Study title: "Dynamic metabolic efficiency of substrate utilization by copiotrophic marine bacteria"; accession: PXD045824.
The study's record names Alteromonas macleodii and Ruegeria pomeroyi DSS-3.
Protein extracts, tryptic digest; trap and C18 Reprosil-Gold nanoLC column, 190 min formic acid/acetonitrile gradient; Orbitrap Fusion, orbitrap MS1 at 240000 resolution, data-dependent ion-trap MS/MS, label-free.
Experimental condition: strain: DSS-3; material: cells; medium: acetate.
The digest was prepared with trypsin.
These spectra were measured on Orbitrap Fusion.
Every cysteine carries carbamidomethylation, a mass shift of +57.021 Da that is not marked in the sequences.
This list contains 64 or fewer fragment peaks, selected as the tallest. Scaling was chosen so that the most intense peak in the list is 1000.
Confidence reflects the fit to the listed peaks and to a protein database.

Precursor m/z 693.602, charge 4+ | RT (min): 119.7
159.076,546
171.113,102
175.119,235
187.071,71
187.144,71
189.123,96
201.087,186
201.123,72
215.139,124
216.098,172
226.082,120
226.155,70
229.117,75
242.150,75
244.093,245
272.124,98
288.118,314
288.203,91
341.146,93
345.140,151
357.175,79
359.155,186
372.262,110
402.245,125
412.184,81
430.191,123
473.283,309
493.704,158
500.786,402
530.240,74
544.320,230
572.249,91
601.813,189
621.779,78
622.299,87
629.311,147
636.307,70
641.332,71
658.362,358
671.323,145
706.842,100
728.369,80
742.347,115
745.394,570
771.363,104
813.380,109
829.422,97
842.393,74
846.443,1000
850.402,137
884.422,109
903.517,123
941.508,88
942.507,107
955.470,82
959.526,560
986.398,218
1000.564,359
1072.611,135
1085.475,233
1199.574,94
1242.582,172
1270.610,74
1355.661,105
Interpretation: SAEAAAAVRDANDLTNELLTSNAANLR
Probability: 0.99
Modifications: none
Share of listed intensity explained: 66%
Taxon: Ruegeria pomeroyi
Measured neutral mass: 2770.379 Da
Order taken from the database: S1-A2, A6-L14, T15-E17
Annotated peaks: 159.076: b2, 171.113: int AV, 175.119: y1, 187.071: int DA, 187.144: int LT-28, 201.087: int AE, 201.123: int DL-28, 215.139: int LT, 216.098: int TN, 226.082: int NE-18, 229.117: int DL, 242.150: int AAV, 244.093: int NE, 272.124: int AEA, 288.118: b3, 288.203: y2, 341.146: b4-18, 345.140: int TNE, 357.175: int NEL, 359.155: b4, 402.245: y3, 412.184: b5-18, 430.191: b5, 473.283: y4, 544.320: y5, 641.332: y6-17, 658.362: y6, 728.369: y7-17, 745.394: y7, 829.422: y8-17, 846.443: y8, 850.402: b17^2, 941.508: y9-18, 942.507: y9-17, 959.526: y9, 1072.611: y10, 1355.661: b14